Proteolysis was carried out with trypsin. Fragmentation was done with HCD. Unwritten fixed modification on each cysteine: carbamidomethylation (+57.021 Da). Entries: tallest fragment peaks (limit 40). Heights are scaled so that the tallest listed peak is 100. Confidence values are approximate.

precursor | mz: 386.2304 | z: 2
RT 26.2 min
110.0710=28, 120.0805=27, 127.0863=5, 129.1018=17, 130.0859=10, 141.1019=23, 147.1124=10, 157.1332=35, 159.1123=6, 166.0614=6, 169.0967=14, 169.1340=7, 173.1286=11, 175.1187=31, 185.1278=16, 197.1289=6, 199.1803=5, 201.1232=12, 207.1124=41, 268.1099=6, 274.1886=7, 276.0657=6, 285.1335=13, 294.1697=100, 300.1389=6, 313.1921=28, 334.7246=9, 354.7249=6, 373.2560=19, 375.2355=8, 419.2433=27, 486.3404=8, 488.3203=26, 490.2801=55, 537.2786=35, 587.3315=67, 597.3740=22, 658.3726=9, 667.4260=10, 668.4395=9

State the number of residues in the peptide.
Peptide length = 7 residues.

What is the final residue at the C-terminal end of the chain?
Arginine (R)

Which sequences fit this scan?
  LAPAMIR (95%)

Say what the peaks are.
mz,ion
175.1187,y1
419.2433,y3
490.2801,y4
587.3315,y5
294.1697,y5^2
658.3726,y6
185.1278,b2
157.1332,a2
141.1019,internal-AP-CO
169.0967,internal-AP
300.1389,internal-PAM

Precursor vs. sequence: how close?
The m/z should be 386.2309 in theory, so the error is -1.3 ppm.

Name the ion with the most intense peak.
m/z 294.1697: y5^2, the last 5 residues (PAMIR), charge 2+.